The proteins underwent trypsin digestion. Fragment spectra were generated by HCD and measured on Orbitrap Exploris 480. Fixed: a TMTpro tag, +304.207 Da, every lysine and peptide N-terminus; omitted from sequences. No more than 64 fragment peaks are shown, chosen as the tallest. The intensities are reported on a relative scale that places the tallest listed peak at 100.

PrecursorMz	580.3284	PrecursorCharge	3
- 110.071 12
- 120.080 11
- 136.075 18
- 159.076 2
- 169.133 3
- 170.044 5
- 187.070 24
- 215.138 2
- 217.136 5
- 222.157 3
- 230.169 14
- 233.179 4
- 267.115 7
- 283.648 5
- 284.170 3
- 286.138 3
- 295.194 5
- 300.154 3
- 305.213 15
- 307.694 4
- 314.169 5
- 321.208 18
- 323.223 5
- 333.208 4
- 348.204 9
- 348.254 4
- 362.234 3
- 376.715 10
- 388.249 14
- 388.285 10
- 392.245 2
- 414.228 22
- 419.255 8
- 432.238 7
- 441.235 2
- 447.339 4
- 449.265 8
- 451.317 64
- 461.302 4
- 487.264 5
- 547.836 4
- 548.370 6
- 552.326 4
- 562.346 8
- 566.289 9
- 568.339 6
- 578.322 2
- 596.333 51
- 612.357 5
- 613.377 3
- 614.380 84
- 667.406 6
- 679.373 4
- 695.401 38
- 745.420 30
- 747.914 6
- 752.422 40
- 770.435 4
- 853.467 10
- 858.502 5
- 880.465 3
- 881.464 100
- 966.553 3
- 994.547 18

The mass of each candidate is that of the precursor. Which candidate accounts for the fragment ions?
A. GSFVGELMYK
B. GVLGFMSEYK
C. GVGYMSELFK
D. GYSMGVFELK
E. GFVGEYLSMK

(A)

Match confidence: 99%
Explained peaks: Imm-F 120.080, Imm-Y 136.075, int GE-CO 159.076, int GE 187.070, int VGE 286.138, int GEL 300.154, whole tag 305.213, y2^2 307.694, b1 362.234, b2 449.265, y1 451.317, a3 568.339, b3-H2O 578.322, b3 596.333, y2 614.380, a4 667.406, b4 695.401, y3 745.420, b5 752.422, a6 853.467, y4 858.502, b6 881.464, a7 966.553, b7 994.547